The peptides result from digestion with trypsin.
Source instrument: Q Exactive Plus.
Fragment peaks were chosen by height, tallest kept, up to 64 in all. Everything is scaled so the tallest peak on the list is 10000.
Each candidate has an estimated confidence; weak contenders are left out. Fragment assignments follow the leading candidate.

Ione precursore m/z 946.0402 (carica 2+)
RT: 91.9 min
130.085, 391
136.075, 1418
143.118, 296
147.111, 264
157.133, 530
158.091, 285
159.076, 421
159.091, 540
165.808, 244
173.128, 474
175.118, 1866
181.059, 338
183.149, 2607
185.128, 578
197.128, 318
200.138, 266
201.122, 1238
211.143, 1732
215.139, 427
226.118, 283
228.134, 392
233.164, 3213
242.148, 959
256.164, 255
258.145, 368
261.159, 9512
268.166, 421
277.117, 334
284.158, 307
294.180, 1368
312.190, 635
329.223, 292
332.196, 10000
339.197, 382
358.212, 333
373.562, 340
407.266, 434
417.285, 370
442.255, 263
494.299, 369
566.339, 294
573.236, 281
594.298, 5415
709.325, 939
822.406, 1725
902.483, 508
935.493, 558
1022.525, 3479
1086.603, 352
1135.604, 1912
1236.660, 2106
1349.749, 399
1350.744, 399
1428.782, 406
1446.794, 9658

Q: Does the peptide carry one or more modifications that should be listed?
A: No modifications to list.

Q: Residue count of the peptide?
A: 17 residues in total.

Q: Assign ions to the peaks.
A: 175.118 y1, 594.298 y5, 709.325 y6, 822.406 y7, 935.493 y8, 1022.525 y9, 1135.604 y10, 1236.660 y11, 1349.749 y12, 1446.794 y13, 261.159 b2, 332.196 b3, 158.091 y1-NH3, 1428.782 y13-H2O, 233.164 a2, 157.133 internal LA-CO, 173.128 internal IS-CO, 183.149 internal LP-CO, 185.128 internal LA, 197.128 internal LT-H2O, 201.122 internal IS, 211.143 internal LP, 215.139 internal LT, 294.180 internal PLT-H2O, 312.190 internal PLT, 1350.744 y12 isotope

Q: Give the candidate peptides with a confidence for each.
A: {"FLALPLTISILDGSFQR": "very strong, 99%"}

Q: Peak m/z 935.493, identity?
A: m/z 935.493 corresponds to y8, i.e. the last 8 residues (ILDGSFQR), charge 1+.